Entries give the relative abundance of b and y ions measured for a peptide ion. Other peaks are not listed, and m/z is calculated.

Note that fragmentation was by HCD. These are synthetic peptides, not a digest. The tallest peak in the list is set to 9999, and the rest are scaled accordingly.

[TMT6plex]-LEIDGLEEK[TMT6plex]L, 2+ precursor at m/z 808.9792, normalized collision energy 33
1274.704 (1600) y9, 1145.661 (1700) y8, 1128.599 (1000) b8, 1032.578 (1899) y7, 999.556 (1300) b7, 917.551 (7299) y6, 870.513 (1100) b6, 860.529 (500) y5
757.429 (1000) b5, 747.445 (1500) y4, 743.432 (4299) b9 2+, 700.408 (9999) b4, 618.402 (2400) y3, 585.381 (2199) b3, 489.360 (3100) y2, 472.297 (6098) b2
343.254 (4599) b1

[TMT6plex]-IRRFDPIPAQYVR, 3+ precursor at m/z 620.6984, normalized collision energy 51
943.536 (3435) y8, 917.552 (303) b5, 846.483 (202) y7, 802.525 (303) b4, 733.399 (3132) y6, 712.422 (404) b10 2+, 648.393 (808) b9 2+, 636.346 (909) y5
565.309 (707) y4, 564.348 (404) b7 2+, 507.806 (505) b6 2+, 499.355 (1817) b2, 459.280 (6464) b5 2+, 437.251 (1111) y3, 401.766 (3029) b4 2+, 343.254 (2727) b1
328.232 (1919) b3 2+, 274.187 (1313) y2, 250.181 (606) b2 2+, 175.119 (9999) y1

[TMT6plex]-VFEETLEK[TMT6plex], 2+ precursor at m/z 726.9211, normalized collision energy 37
1124.604 (5097) y7, 1077.567 (2099) b7, 977.535 (1999) y6, 948.524 (1999) b6, 848.493 (2400) y5, 835.440 (3401) b5, 734.392 (4599) b4, 719.450 (3899) y4
618.402 (3300) y3, 605.350 (4599) b3, 505.318 (5000) y2, 476.307 (3401) b2, 376.276 (9999) y1, 329.239 (9999) b1

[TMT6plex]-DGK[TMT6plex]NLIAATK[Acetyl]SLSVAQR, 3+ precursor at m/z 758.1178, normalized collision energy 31
1286.743 (1400) y12, 1173.659 (5200) y11, 1102.621 (3501) y10, 1049.617 (1700) b16 2+, 1031.584 (1999) y9, 985.588 (1000) b15 2+, 964.578 (1899) y16 2+, 930.537 (2400) y8
857.019 (1000) b12 2+, 800.477 (3401) b11 2+, 760.431 (5600) y7, 756.961 (3000) b10 2+, 673.399 (1899) y6, 671.908 (2500) b9 2+, 621.385 (5898) b8 2+, 585.866 (8500) b7 2+
560.315 (1999) y5, 550.347 (9999) b6 2+, 493.805 (5600) b5 2+, 473.283 (700) y4, 437.263 (1500) b4 2+, 374.215 (1100) y3, 345.197 (1700) b1, 175.119 (2700) y1

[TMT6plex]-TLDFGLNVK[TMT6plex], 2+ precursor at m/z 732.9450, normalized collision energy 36
1134.672 (1300) y8, 1089.614 (1400) b8, 1021.588 (1899) y7, 990.546 (3100) b7, 906.561 (4899) y6, 876.503 (1899) b6, 763.419 (2600) b5, 759.493 (2600) y5
706.397 (1600) b4, 702.471 (1000) y4, 589.387 (2700) y3, 559.329 (9999) b3, 475.344 (2099) y2, 444.302 (1999) b2, 376.276 (5097) y1, 331.218 (3798) b1

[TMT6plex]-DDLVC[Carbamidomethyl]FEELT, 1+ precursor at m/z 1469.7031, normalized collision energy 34
1350.645 (800) b9, 1237.561 (3200) b8, 1108.518 (2900) b7, 979.476 (1700) b6, 832.407 (3798) b5, 672.377 (6098) b4, 573.308 (7699) b3, 460.224 (9999) b2
345.197 (2099) b1

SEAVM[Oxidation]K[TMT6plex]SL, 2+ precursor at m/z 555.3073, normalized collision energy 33
893.533 (2099) y6, 822.496 (2300) y5, 723.427 (8998) y4, 576.392 (5297) y3, 534.223 (300) b5, 489.760 (400) b7 2+, 447.270 (800) y6 2+, 446.244 (800) b6 2+
411.751 (1899) y5 2+, 387.187 (1500) b4, 362.217 (1300) y4 2+, 288.119 (9999) b3, 219.134 (700) y2, 217.082 (7499) b2, 132.102 (200) y1

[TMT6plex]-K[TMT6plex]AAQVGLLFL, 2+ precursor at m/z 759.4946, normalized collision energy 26
1239.819 (200) b8, 1126.735 (200) b7, 956.629 (200) b5, 857.561 (100) b4, 693.947 (4099) b9 2+, 620.413 (9999) b8 2+, 563.871 (4799) b7 2+, 507.329 (900) b6 2+
478.818 (700) b5 2+, 392.254 (100) y3, 279.170 (700) y2

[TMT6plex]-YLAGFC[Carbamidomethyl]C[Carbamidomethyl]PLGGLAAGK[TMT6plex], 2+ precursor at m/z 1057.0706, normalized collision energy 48
1101.506 (100) b7, 941.475 (400) b6, 802.498 (300) y7, 781.445 (700) b5, 745.477 (200) y6, 688.456 (200) y5, 634.376 (2300) b4, 577.355 (2199) b3
575.371 (800) y4, 506.318 (4099) b2, 504.334 (1100) y3, 433.297 (1899) y2, 393.234 (9999) b1, 376.276 (1400) y1

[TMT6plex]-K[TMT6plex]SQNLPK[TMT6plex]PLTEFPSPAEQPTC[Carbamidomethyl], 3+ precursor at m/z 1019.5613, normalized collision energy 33
1483.956 (500) b7, 1340.767 (1700) b18 2+, 1276.738 (1500) b17 2+, 1212.217 (800) b16 2+, 1128.172 (2700) b14 2+, 1084.656 (400) b13 2+, 1036.130 (4299) b12 2+, 1029.646 (1200) b5
986.425 (300) y9, 962.595 (3300) b11 2+, 916.562 (500) b4, 898.074 (800) b10 2+, 847.550 (1000) b9 2+, 802.519 (200) b3, 802.340 (700) y7, 742.482 (3100) b7 2+
674.460 (200) b2, 587.428 (700) b1, 515.326 (700) b5 2+, 505.208 (600) y4, 458.784 (400) b4 2+, 377.149 (9999) y3, 280.096 (3601) y2, 179.048 (3798) y1

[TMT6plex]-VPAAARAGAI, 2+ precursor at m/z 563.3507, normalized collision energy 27
797.463 (6801) y9, 568.366 (200) b4, 497.803 (400) b9 2+, 433.774 (100) b7 2+, 399.235 (300) y9 2+, 398.256 (500) b6 2+, 329.239 (9999) b1, 203.139 (100) y2

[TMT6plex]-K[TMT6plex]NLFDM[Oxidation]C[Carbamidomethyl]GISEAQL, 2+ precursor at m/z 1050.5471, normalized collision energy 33
1553.822 (685) b9, 1440.738 (685) b8, 1223.686 (548) b6, 1076.651 (6849) b5, 985.000 (3150) b13 2+, 961.624 (2055) b4, 920.971 (5615) b12 2+, 885.452 (8494) b11 2+
820.931 (5752) b10 2+, 814.555 (2192) b3, 777.415 (9999) b9 2+, 720.873 (8902) b8 2+, 701.471 (1781) b2, 692.362 (2055) b7 2+, 660.356 (2739) y6, 587.428 (2739) b1
547.272 (685) y5, 331.198 (1096) y3, 260.160 (2329) y2, 132.102 (411) y1

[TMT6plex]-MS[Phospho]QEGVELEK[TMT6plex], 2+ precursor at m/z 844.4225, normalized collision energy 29
1327.634 (400) y9, 1312.569 (700) b9, 1183.527 (500) b8, 1160.636 (3501) y8, 1070.443 (1100) b7, 1032.578 (2900) y7, 941.400 (1500) b6, 903.535 (6899) y6
846.513 (1600) y5, 842.332 (900) b5, 785.310 (3000) b4, 747.445 (5200) y4, 656.268 (500) b3, 618.402 (5400) y3, 528.209 (1899) b2, 505.318 (3999) y2
376.276 (9999) y1, 361.211 (6201) b1